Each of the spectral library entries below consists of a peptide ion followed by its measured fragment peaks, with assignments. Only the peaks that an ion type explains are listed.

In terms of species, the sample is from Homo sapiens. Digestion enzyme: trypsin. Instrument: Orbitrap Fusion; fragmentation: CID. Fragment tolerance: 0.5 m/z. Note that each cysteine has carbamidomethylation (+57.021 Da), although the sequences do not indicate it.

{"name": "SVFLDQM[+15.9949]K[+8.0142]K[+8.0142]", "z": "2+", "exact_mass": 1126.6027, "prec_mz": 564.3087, "masses": [187.18, 334.10, 419.19, 438.28, 447.23, 471.30, 534.21, 544.21, 548.24, 555.34, 681.27, 682.32, 794.38, 795.34, 923.40, 941.41, 942.40], "heights": [5, 14, 2, 2, 4, 100, 2, 6, 18, 23, 26, 3, 24, 5, 2, 29, 6], "ion": ["b2", "b3", "a4", "y3", "b4", "y7^2", "a5", "b5-H2O", "y4-H2O", "p-H2O^2", "y5", "y5 M+1", "y6", "y6 M+1", "y7-H2O", "y7", "y7 M+1"]}
Reliability: high